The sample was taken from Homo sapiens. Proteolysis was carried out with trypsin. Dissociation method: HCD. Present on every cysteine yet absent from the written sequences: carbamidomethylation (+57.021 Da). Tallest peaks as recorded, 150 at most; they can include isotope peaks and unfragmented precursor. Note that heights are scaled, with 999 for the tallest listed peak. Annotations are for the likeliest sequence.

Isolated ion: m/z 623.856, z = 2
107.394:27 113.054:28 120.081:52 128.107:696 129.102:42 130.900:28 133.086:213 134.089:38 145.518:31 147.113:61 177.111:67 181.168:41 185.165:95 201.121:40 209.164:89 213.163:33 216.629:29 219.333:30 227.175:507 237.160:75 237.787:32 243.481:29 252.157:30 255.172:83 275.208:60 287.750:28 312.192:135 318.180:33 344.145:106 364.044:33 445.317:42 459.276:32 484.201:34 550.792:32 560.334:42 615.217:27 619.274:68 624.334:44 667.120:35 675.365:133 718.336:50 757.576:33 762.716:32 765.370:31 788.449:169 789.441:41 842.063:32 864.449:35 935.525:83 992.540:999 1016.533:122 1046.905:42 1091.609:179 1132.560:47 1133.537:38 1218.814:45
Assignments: y1 (147.113); y2 (275.208); y4 (445.317); y5 (560.334); y6 (675.365); y7 (788.449); y8 (935.525); y9 (992.540); y10 (1091.609); b2 (255.172); b3 (312.192); y1-18 (129.102); b2-18 (237.160); a1 (128.107); a2 (227.175); GFI internal (318.180); IDD internal (344.145); imm F (120.081)
ID: [+42.0106]-LVGFIDDAVKK, probability 99%
PTMs: acetylation on the N-terminus | Molecular formula: C58H95N13O17 | Monoisotopic mass: 1245.6969 Da | Matched intensity: 67% | Measured neutral mass: 1245.697 Da